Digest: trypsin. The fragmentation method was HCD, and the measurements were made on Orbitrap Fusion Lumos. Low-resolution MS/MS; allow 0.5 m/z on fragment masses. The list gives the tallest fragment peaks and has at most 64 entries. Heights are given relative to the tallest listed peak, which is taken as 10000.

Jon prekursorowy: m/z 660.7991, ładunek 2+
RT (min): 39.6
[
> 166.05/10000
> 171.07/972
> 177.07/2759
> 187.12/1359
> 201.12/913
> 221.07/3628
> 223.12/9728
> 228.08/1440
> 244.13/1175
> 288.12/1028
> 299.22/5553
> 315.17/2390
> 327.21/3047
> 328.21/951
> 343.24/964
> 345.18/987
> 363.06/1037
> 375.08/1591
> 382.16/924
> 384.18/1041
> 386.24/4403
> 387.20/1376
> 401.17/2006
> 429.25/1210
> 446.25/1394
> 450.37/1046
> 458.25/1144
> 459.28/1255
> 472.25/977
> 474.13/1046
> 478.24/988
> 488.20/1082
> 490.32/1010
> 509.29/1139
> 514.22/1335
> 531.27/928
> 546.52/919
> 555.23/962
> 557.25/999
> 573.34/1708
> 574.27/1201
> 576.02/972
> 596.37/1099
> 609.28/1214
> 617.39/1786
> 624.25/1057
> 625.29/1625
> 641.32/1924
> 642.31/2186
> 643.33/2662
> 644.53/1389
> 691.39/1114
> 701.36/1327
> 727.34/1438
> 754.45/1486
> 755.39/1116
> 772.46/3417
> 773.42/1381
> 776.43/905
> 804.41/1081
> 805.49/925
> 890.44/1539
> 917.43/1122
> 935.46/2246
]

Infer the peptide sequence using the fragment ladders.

Since the precursor at m/z 660.7991 has charge 2+, its neutral mass is 1319.584 Da.

Here is the y series, read from the C-terminus and starting from water plus a proton (19.018):
y1 166.05: +147.03 = F
y2 223.12: +57.07 = G
y3 386.24: +163.12 = Y
From: last y ion; to: whole peptide (MH+); difference: 934.35 = an unassigned stretch

b series (read from the N-terminus; start 1.007, a proton):
b2 171.07: +170.06 = a gap that could be A + V, or G + L/I
b3 228.08: +57.01 = G
b4 327.21: +99.13 = V
b5 458.25: +131.04 = M
b6 573.34: +115.09 = D
b7 701.36: +128.02 = K/Q
b8 772.46: +71.10 = A
b9 935.46: +163.00 = Y
From the end of the b ladder to the whole peptide (MH+, less water): 367.12 = an unassigned stretch

What the steps support is {170.06}GVMD(K/Q)AYYGF; they leave the rest open.

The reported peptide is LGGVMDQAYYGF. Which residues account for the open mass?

LG accounts for the 170.06 gap (calc. 170.106).
Its calculated mass is 1319.586 Da, and the precursor gives 1319.584.

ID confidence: 99%
Annotated peaks:
  166.05 y(1)
  171.07 b(2)
  223.12 y(2)
  228.08 b(3)
  299.22 a(4)
  327.21 b(4)
  386.24 y(3)
  387.20 y(3) 13C
  458.25 b(5)
  531.27 y(4)-H2O
  555.23 b(6)-H2O
  573.34 b(6)
  701.36 b(7)
  754.45 b(8)-H2O
  772.46 b(8)
  773.42 b(8) 13C
  917.43 b(9)-H2O
  935.46 b(9)